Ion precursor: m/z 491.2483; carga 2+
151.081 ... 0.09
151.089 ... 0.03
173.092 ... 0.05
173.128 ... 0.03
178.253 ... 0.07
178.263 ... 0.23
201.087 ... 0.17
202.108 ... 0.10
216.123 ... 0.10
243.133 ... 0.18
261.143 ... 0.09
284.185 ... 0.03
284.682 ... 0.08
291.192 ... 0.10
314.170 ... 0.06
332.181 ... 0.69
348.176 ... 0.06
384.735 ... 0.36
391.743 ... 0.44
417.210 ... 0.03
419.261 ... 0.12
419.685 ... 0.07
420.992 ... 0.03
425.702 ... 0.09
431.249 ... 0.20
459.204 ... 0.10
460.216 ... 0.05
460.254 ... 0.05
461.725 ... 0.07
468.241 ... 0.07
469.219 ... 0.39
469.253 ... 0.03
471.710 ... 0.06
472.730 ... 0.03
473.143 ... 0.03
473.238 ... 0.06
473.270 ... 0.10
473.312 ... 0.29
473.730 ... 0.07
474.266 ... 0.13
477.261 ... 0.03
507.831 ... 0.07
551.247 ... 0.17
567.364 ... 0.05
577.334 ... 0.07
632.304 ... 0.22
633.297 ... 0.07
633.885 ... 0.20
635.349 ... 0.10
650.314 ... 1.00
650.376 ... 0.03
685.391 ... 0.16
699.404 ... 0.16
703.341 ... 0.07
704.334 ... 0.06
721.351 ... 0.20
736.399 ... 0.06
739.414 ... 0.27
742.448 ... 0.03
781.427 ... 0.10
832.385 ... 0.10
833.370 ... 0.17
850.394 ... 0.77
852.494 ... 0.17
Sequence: FTSNTVAEI (0.99)
Modified residues: none
Molecular formula: C43H68N10O16
Explained intensity: 44%
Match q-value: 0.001
Organism: Homo sapiens
Residues whose order the peaks leave open: F1-T5
Ion assignments:
| m/z | ion |
|---|---|
| 173.092 | internal AE-CO |
| 201.087 | internal AE |
| 243.133 | y2-H2O+ |
| 261.143 | y2+ |
| 314.170 | y3-H2O+ |
| 332.181 | y3+ |
| 431.249 | y4+ |
| 551.247 | b5+ |
| 632.304 | b6-H2O+ |
| 650.314 | b6+ |
| 703.341 | b7-H2O+ |
| 721.351 | b7+ |
| 832.385 | b8-H2O+ |
| 833.370 | b8-NH3+ |
| 850.394 | b8+ |

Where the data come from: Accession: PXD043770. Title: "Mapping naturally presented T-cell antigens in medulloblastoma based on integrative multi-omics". Sample: Homo sapiens. The sample: material: brain tumor tissue; clinical group: medulloblastoma; extract: HLA class I immunoprecipitation (W6/32). No digest: the peptides were measured without adding a protease. Measured on Orbitrap Fusion Lumos (CID).